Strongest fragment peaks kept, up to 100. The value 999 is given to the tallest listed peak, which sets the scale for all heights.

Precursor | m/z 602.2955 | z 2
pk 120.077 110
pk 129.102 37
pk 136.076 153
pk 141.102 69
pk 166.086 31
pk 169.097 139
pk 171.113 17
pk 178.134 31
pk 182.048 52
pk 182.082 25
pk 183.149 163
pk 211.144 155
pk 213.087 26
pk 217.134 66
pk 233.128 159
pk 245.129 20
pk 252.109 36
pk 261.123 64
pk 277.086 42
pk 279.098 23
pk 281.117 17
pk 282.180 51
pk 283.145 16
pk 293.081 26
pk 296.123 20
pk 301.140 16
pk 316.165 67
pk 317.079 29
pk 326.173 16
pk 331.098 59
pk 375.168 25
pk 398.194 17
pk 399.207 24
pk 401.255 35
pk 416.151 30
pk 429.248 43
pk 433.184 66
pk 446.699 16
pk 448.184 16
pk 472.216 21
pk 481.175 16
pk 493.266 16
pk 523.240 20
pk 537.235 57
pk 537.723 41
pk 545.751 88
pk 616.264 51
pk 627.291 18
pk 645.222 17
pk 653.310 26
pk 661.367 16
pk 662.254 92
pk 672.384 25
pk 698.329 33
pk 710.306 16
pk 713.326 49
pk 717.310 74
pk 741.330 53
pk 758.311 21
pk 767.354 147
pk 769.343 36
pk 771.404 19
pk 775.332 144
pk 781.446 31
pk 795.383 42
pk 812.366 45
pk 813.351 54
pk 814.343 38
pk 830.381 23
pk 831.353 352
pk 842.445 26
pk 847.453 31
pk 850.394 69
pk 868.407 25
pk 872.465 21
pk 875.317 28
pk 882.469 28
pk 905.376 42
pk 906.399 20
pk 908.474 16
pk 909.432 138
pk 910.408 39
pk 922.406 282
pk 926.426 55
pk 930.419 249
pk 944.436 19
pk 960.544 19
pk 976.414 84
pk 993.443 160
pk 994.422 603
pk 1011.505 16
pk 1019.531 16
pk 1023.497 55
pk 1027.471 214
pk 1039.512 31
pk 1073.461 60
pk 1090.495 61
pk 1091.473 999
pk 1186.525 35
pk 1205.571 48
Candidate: LPAFLDNHNY (prob. 99%)
Mods: none
Formula: C56H78N14O16
Theoretical neutral mass: 1202.5720 Da
Mass error: +3.7 ppm
Matched intensity: 27%
Backbone bonds with an ion: 8 of 9
From protein: Ubiquitin carboxyl-terminal hydrolase BAP1 (BAP1, Q92560)
Protein positions: 357-366
Observed mass: 1202.576 Da
Ions assigned:
182.08  y1
296.12  y2
433.18  y3
662.25  y5
775.33  y6
922.41  y7
993.44  y8
1090.50  y9
545.75  y9++
211.14  b2
282.18  b3
429.25  b4
771.40  b7
279.10  y2-NH3
416.15  y3-NH3
645.22  y5-NH3
758.31  y6-NH3
905.38  y7-NH3
976.41  y8-NH3
1073.46  y9-NH3
537.24  y9-NH3++
183.15  a2
401.26  a4
316.17  int. PAF
481.18  int. DNHN
136.08  Imm-Y

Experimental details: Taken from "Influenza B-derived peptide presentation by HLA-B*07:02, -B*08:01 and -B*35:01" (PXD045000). Organism of origin: Homo sapiens. Conditions of this sample: strain: C1R.B*35:01; material: B-lymphoblastoid cells; genotype: transfected with HLA-B*35:01; treatment: uninfected; extract: HLA class I peptides immunopurified with W6/32 antibody; fraction: pool 3. A protease was not used on the sample before the peptides were measured. Source instrument: Q Exactive.